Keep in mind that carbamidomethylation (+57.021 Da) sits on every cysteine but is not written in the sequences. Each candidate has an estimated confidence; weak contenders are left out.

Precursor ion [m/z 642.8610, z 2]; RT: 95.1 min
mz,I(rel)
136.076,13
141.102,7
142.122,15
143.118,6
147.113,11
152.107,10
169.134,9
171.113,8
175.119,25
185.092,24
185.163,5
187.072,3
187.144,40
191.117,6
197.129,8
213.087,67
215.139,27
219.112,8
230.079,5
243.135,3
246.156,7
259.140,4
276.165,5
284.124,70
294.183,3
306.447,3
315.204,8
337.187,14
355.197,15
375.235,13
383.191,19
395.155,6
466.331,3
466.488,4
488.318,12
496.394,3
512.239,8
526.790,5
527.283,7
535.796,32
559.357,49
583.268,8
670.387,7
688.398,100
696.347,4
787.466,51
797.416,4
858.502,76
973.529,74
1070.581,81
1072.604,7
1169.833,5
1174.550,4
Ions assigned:
175.119	y1 +R
276.165	y2 +T
375.235	y3 +V
488.318	y4 +L
559.357	y5 +A
688.398	y6 +E
787.466	y7 +V
858.502	y8 +A
973.529	y9 +D
1070.581	y10 +P
535.796	y10(2+)
215.139	b2 +LT
259.140	y2-17
670.387	y6-18
526.790	y10-18(2+)
527.283	y10-17(2+)
197.129	b2-18
294.183	b3-18
187.144	a2
143.118	int. AV-28
171.113	int. AV
185.092	int. PD-28
187.072	int. DA
213.087	int. PD
284.124	int. PDA
383.191	int. PDAV
583.268	int. PDAVEA
First choice: LTPDAVEALVTR
Match confidence: 99%
Error: -0.8 ppm
Bond coverage: 10 of 11
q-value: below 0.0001
From protein: L-threonine aldolase (ltaA, Q1LQ81)
Species: Cupriavidus metallidurans
Measured neutral mass: 1283.707 Da

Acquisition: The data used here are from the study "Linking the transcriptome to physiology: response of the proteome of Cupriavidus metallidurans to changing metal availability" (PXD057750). organism=Cupriavidus metallidurans CH34. Conditions of this sample: medium: Tris-buffered mineral salt medium with sodium gluconate. The digestion used trypsin. How were the spectra acquired? On Orbitrap Exploris 480, using HCD.